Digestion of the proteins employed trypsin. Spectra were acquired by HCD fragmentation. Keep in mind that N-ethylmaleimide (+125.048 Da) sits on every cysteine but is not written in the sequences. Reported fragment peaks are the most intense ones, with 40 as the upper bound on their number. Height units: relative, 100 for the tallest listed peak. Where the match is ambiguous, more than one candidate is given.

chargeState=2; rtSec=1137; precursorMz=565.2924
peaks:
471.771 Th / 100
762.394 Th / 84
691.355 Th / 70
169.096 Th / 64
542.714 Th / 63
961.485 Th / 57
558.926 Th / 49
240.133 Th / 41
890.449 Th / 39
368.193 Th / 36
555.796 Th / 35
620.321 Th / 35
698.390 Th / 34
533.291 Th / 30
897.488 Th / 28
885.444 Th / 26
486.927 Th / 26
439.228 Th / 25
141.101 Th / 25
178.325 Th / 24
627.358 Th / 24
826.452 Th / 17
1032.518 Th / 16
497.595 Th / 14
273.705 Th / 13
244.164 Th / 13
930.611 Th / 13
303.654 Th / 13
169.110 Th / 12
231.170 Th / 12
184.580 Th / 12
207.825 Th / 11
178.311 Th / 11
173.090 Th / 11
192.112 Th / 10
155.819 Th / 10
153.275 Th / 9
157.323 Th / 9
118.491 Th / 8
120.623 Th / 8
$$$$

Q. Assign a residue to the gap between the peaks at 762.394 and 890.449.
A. Between the peaks lies a gap of 128.055, matching glutamine (Q), for which the residue mass is 128.059.

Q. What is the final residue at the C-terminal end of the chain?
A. The residue is arginine (R).

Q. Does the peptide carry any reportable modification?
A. Yes, this peptide has oxidation on M9.

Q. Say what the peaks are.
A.
m/z 620.321: y(5)
m/z 691.355: y(6) +A
m/z 762.394: y(7) +A
m/z 890.449: y(8) +Q
m/z 961.485: y(9) +A
m/z 1032.518: y(10) +A
m/z 169.096: b(2) +PA
m/z 240.133: b(3) +A
m/z 368.193: b(4) +Q
m/z 439.228: b(5) +A
m/z 627.358: y(6)-CH4SO
m/z 698.390: y(7)-CH4SO
m/z 826.452: y(8)-CH4SO
m/z 897.488: y(9)-CH4SO
m/z 141.101: a(2)
m/z 533.291: precursor-CH4SO^2

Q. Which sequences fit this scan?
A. PAAQAAAQM[+15.9949]VR
Match confidence: very strong

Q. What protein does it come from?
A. Large ribosomal subunit protein uL11m (AAT19DRAFT_10161, A0A2T0A002, Rhodotorula toruloides), residues 4 to 14; number of other genes with the same peptide: 1.

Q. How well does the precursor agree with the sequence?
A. Theory gives m/z 565.2928; the error is then -0.6 ppm.

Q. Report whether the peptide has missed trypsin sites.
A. None were missed.

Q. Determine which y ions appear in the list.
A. y5, y6, y7, y8, y9 and y10.